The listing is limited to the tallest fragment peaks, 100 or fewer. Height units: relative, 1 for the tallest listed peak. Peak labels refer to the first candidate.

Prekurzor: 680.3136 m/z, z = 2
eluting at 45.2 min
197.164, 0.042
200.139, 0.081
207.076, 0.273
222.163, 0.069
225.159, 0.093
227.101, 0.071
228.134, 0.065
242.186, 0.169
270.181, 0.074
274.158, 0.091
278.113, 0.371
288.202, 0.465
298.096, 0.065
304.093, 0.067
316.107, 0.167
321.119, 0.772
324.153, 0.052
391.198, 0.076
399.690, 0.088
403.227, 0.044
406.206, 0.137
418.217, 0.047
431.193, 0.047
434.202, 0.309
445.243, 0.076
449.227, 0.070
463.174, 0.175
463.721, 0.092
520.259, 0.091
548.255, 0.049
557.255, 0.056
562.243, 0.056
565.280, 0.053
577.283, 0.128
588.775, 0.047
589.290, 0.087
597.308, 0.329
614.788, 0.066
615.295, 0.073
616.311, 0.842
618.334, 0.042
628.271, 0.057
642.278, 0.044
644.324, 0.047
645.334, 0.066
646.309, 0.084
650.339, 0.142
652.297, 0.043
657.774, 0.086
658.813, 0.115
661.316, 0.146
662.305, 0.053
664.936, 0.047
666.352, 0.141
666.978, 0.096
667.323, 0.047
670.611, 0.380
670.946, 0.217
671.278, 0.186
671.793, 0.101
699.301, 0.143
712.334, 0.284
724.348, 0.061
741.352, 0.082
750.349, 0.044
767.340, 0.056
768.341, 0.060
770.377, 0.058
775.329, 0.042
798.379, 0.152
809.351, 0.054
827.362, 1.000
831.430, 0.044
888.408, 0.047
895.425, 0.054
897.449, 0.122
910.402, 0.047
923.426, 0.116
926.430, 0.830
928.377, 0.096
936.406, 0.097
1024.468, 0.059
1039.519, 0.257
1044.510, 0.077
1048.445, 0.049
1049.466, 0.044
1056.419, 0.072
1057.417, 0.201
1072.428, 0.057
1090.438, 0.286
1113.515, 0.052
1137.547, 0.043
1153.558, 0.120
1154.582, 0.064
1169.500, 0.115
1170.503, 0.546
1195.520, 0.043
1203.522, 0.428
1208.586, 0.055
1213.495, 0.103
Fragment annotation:
y7 827.362
y8 926.430
b2 321.119
y2 288.202
y5 597.308
b3 434.202
y6 712.334
b1 207.076
y9 1039.519
a3 406.206
y10++ 577.283
y10 1153.558
y8++ 463.721
y9++ 520.259
b2-NH3 304.093
b9 1072.428
y7-H2O 809.351
y3 403.227
Call: [+43.0058]-YNLVDDGHDLR - 0.99
Modified residues: carbamylation on the N-terminus
Precursor mass error: -6.5 ppm
Organism: Homo sapiens

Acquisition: Sample origin: Homo sapiens. Proteins were cut into peptides with trypsin. MS2 fragmentation method: HCD.